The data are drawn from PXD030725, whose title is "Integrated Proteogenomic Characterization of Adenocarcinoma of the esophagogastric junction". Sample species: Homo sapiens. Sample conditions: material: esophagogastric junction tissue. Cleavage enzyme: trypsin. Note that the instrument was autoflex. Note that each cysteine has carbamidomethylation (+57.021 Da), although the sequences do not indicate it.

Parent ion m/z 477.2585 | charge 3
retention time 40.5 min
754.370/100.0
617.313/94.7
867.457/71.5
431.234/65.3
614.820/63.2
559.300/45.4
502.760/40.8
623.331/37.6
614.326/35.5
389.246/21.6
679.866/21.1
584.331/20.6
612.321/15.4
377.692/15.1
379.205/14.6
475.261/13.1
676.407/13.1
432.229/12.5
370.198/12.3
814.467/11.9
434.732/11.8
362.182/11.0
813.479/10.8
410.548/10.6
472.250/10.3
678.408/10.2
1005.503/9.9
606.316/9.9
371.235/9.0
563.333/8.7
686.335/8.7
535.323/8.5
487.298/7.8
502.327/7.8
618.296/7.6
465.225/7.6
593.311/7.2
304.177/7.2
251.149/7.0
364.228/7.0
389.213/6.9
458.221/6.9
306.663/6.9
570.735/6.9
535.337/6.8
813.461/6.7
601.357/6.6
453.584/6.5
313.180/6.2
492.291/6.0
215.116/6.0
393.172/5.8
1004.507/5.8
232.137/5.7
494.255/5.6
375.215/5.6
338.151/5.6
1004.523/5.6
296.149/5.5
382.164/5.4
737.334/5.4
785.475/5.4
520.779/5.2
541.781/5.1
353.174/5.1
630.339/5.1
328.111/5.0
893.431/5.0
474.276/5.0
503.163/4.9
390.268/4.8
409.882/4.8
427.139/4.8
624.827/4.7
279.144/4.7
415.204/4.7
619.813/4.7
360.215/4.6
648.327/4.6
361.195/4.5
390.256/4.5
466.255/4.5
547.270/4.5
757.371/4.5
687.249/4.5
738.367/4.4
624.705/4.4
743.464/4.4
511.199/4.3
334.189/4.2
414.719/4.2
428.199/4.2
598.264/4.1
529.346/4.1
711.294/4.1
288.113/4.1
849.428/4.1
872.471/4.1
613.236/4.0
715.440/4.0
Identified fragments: 232.14 [y2+]; 431.23 [y5+]; 617.31 [y6+]; 754.37 [y7+]; 377.69 [y7++]; 867.46 [y8+]; 1004.52 [y9+]; 502.76 [y9++]; 559.30 [y10++]; 623.33 [y11++]; 679.87 [y12++]; 453.58 [y12+++]; 563.33 [b5+]; 676.41 [b6+]; 813.48 [b7+]; 215.12 [y2-NH3+]; 737.33 [y7-NH3+]; 494.26 [y9-NH3++]; 614.82 [y11-NH3++]; 619.81 [b12-NH3++]; 535.34 [a5+]; 785.48 [a7+]; 251.15 [internal-LH]; 379.21 [internal-QLH]; 492.29 [internal-LQLH]
Peptide: ALQLHLHWGAAGR
Confidence: almost certain
Modified residues: none; Monoisotopic mass: 1428.7739 Da; Precursor error: -14.1 ppm; Bonds covered: 9 of 12; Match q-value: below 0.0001; Source protein: Carbonic anhydrase 9 (CA9, Q16790); Location: 222-234; Species: Homo sapiens; Stretches of unproven order: G9-A11, G12-R13